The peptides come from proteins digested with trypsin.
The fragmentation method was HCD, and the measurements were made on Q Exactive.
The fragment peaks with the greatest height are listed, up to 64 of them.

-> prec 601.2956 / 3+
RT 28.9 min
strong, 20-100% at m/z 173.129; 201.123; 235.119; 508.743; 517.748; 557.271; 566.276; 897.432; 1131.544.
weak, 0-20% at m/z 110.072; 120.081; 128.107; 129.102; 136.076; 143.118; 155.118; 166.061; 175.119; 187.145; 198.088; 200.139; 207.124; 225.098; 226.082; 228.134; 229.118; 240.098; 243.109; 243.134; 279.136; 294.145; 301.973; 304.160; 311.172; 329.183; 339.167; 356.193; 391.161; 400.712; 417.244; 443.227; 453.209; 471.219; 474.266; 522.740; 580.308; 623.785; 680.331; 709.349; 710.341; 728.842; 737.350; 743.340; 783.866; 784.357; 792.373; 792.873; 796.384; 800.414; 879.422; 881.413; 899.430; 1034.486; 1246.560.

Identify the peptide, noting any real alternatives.
SLQNIDPHTSEYIER (confidence 99%)

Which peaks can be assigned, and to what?
y1 +R (175.119) | y2 +E (304.160) | y3 +I (417.244) | y4 +Y (580.308) | y5 +E (709.349) | y6 +S (796.384) | y7 +T (897.432) | y8 +H (1034.486) | y8^2 (517.748) | y9 +P (1131.544) | y9^2 (566.276) | y10 +D (1246.560) | y10^2 (623.785) | y11^2 +I (680.331) | y12^2 +N (737.350) | b2 +SL (201.123) | b3 +Q (329.183) | b4 +N (443.227) | y7-18 (879.422) | y8-18^2 (508.743) | y9-18^2 (557.271) | y12-17^2 (728.842) | y13-18^2 (792.373) | y13-17^2 (792.873) | b3-18 (311.172) | a2 (173.129) | int. NI-28 (200.139) | int. PH-28 (207.124) | int. NI (228.134) | int. ID (229.118) | int. PH (235.119) | int. QN (243.109) | int. IE (243.134) | int. LQN (356.193) | int. QNID (471.219) | H immonium (110.072) | Y immonium (136.076)

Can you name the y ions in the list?
y1, y2, y3, y4, y5, y6, y7, y8, y9, y10, y11 and y12.

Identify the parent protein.
Eukaryotic translation initiation factor 3 subunit C (NIP1, A0A366PA69), residues 388 to 402.

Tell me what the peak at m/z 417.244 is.
m/z 417.244 is y3: the last 3 residues (IER), charge 1+.

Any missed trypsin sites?
It has none.